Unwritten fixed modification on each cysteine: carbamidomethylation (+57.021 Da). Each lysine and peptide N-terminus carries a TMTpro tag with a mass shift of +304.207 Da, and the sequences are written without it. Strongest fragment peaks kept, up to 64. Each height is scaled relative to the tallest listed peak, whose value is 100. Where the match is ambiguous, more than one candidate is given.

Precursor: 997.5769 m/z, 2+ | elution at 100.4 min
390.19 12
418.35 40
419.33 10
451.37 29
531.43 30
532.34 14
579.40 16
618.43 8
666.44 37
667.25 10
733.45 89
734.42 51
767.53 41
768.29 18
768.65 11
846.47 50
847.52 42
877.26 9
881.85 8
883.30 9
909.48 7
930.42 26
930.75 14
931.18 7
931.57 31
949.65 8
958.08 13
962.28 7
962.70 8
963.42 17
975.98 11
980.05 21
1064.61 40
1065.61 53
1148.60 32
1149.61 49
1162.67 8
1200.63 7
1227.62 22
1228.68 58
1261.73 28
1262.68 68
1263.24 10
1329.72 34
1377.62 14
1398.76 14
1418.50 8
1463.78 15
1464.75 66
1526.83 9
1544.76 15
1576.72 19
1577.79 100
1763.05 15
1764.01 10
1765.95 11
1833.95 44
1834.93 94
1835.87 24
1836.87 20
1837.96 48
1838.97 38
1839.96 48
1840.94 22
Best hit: IISDIFAYTSQK
Est. probability: 0.99
PTMs: only the fixed ones; Molecular formula: C80[13C]14H150N16[15N]4O26; Theoretical neutral mass: 1993.1381 Da; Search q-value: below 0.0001; Precursor neutral mass: 1993.139 Da; Order taken from the database: F6-A7
Ion assignments: a1 (390.19); b1 (418.35); b1 13C (419.33); y1 (451.37); b2 (531.43); b2 13C (532.34); y2 (579.40); b3 (618.43); y3 (666.44); y3 13C (667.25); b4 (733.45); b4 13C (734.42); y4 (767.53); b5 (846.47); y5 (930.42); b7 (1064.61); y7 (1148.60); b8 (1227.62); y8 (1261.73); y10 (1463.78); b11-NH3 (1526.83)

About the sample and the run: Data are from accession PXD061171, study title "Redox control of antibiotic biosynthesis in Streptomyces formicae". organism=Streptomyces formicae. Sample details: material: whole-cell biomass; medium: SFM agar; time: 5 days growth. The proteins had been digested by trypsin. Spectra from Orbitrap Eclipse, fragmentation method CID. Fragment masses are of low resolution, good to about 0.5 m/z.